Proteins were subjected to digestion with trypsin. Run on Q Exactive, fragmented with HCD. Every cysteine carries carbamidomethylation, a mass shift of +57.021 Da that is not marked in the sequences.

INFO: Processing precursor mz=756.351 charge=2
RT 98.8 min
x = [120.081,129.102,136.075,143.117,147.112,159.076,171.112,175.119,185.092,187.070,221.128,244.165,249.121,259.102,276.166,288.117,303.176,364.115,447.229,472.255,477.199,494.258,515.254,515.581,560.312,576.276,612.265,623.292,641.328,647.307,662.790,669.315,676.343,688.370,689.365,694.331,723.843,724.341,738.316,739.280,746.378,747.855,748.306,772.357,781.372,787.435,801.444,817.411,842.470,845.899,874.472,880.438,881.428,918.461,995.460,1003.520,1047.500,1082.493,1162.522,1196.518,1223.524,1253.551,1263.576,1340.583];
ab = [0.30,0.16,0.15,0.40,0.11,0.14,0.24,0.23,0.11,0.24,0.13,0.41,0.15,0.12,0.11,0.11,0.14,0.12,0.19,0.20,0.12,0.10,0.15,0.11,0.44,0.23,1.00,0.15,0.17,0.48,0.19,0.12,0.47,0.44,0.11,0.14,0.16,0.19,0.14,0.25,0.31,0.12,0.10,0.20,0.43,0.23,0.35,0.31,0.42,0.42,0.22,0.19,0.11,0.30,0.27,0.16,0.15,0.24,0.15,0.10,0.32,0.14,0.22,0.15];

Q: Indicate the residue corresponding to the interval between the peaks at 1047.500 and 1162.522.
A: The spacing comes out at 115.022. That corresponds to aspartate (D), residue mass 115.027.

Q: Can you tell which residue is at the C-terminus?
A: R, arginine.

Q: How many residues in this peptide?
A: Number of residues: 15.

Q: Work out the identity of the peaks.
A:
175.119 → y1
447.229 → y5
576.276 → y6
647.307 → y7
746.378 → y8
817.411 → y9
918.461 → y10
1047.500 → y11
1162.522 → y12
1263.576 → y13
249.121 → b2
515.254 → y11-H2O²⁺
623.292 → y13-H2O²⁺
748.306 → b7-H2O
221.128 → a2
120.081 → imm(F)

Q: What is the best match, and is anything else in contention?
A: FTTDETAVAEGGSAR 0.99

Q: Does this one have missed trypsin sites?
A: No missed sites.

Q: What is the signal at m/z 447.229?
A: The peak at m/z 447.229 is the ion y5, which here means the last 5 residues (GGSAR), charge 1+.

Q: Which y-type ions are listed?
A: y1, y5, y6, y7, y8, y9, y10, y11, y12 and y13.